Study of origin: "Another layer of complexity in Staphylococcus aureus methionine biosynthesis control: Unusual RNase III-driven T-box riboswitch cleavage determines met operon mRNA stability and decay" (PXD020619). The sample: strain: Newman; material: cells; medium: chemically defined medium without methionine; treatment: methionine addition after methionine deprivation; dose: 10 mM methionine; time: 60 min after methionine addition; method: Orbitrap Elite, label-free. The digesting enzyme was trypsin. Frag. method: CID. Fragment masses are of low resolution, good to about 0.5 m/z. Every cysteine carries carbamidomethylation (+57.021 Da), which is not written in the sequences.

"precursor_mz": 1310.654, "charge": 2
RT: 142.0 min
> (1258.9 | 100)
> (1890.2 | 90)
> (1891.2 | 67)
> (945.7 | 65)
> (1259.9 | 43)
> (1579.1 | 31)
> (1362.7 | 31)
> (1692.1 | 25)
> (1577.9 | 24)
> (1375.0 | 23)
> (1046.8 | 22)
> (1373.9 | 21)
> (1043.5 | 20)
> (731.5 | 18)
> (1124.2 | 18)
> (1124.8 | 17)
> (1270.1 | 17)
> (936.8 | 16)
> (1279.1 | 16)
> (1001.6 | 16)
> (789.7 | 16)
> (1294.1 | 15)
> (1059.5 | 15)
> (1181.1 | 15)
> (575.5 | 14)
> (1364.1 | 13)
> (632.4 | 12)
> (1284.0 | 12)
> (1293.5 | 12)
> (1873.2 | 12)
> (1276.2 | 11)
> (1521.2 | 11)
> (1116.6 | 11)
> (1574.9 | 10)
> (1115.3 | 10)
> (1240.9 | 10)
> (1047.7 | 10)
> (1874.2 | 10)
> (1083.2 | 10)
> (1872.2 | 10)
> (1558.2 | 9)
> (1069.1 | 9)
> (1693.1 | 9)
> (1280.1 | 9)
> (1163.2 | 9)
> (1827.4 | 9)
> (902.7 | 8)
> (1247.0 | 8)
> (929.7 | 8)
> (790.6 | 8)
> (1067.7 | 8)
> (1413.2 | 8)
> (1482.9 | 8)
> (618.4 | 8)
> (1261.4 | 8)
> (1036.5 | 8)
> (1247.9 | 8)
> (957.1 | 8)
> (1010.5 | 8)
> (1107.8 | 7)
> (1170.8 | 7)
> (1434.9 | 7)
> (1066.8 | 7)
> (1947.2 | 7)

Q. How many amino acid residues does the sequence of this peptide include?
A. 24 residues in total.

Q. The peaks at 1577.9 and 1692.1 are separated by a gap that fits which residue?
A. The peaks are 114.2 apart, matching asparagine (N) with residue mass 114.0.

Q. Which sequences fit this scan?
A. FLILDEPTNGM(ox)DPDGSIDVLTTIK
Confidence in the match: 99%

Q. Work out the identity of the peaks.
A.
* 575.5 = y5
* 731.5 = b6
* 789.7 = y7
* 790.6 = y7 iso1
* 902.7 = y8
* 929.7 = b8
* 936.8 = y18-H2O^2
* 945.7 = y18^2
* 1046.8 = y10
* 1047.7 = y10 iso1
* 1067.7 = y20^2
* 1115.3 = y21-H2O^2
* 1124.2 = y21^2
* 1240.9 = y12-H2O
* 1258.9 = y12
* 1259.9 = y12 iso1
* 1362.7 = b12
* 1373.9 = y13
* 1574.9 = b14
* 1577.9 = y15
* 1692.1 = y16
* 1693.1 = y16 iso1
* 1890.2 = y18
* 1891.2 = y18 iso1
* 1947.2 = b18

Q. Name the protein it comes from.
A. ABC transporter ATP-binding protein (NWMN_1867, A0A0H3K9G3), residues 140 to 163.